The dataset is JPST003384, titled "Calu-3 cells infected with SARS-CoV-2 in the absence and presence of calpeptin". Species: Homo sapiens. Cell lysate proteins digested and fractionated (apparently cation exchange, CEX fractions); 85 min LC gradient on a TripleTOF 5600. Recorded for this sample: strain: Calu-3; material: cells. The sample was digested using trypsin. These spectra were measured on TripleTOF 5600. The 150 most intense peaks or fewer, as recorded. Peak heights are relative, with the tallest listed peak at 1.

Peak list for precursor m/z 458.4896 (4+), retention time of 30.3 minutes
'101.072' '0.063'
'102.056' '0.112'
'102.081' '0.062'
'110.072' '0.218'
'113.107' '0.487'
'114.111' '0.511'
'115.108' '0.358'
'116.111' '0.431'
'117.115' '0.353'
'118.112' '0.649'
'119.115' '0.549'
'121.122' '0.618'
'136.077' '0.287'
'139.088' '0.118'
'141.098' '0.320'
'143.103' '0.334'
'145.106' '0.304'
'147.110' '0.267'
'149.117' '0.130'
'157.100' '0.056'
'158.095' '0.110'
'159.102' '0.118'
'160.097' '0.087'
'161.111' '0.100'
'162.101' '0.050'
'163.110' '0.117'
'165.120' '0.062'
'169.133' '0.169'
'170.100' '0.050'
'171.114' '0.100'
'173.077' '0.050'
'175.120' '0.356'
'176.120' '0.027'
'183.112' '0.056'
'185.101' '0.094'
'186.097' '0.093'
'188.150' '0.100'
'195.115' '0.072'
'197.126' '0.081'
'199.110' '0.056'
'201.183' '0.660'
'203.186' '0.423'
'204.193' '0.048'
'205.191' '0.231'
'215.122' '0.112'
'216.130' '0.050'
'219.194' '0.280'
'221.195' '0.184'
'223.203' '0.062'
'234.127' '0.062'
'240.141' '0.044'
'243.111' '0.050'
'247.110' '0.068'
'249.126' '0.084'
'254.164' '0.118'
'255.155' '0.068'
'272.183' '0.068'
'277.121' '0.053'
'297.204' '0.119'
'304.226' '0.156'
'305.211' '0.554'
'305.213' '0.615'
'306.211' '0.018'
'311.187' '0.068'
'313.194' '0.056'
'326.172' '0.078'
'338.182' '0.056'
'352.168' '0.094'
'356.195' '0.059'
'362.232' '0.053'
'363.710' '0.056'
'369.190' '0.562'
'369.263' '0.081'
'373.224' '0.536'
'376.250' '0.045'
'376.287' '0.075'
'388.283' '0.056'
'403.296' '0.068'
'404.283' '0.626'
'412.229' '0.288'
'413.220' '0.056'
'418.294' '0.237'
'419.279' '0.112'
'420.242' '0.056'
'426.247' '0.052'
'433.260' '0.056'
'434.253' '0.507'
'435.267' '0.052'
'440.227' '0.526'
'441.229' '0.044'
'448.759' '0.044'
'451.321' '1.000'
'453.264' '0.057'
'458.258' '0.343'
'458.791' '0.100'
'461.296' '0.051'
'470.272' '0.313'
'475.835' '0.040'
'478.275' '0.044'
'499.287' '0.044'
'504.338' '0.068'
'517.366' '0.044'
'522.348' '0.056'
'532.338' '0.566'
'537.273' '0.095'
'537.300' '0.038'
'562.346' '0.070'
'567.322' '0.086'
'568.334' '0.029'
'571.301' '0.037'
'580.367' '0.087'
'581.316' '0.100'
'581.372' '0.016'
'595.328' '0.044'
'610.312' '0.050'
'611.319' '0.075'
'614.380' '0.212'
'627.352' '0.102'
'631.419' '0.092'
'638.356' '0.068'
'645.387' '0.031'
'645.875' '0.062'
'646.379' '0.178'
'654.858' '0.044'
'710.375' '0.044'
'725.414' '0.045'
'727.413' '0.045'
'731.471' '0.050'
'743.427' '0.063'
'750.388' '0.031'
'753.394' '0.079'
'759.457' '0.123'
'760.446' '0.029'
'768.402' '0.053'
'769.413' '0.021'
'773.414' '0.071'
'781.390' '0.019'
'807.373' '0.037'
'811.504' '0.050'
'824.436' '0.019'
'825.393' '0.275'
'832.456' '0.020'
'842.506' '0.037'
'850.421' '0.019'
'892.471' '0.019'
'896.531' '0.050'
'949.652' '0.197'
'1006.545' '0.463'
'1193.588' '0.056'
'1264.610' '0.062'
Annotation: 175.120: y1 +R, 373.224: y3 +PT, 470.272: y4 +P, 567.322: y5 +P, 638.356: y6 +A, 753.394: y7 +D, 1006.545: y9 +PR, 434.253: b1 +[iTRAQ8plex]-E, 581.316: b2 +F, 710.375: b3 +E, 825.393: b4 +D, 1193.588: b7 +PRD, 1264.610: b8 +A, 158.095: y1-NH3, 356.195: y3-NH3, 892.471: y8-NH3, 807.373: b4-H2O, 102.056: imm(E), 305.213: intact tag, 113.107: tag reporter, 114.111: tag reporter, 115.108: tag reporter, 116.111: tag reporter, 117.115: tag reporter, 118.112: tag reporter, 119.115: tag reporter, 121.122: tag reporter
Leading candidate: [iTRAQ8plex]-EFEDPRDAPPPTR (prob. 99%)
Mods: an iTRAQ 8-plex tag on the N-terminus; Precursor error: +4.3 ppm; Cleavages seen: 10 of 12; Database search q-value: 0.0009; From protein: U1 small nuclear ribonucleoprotein 70 kDa (SNRNP70, P08621); Protein positions: 47-59; Precursor neutral mass: 1829.929 Da; Residues whose order the peaks leave open: P5-R6, P11-T12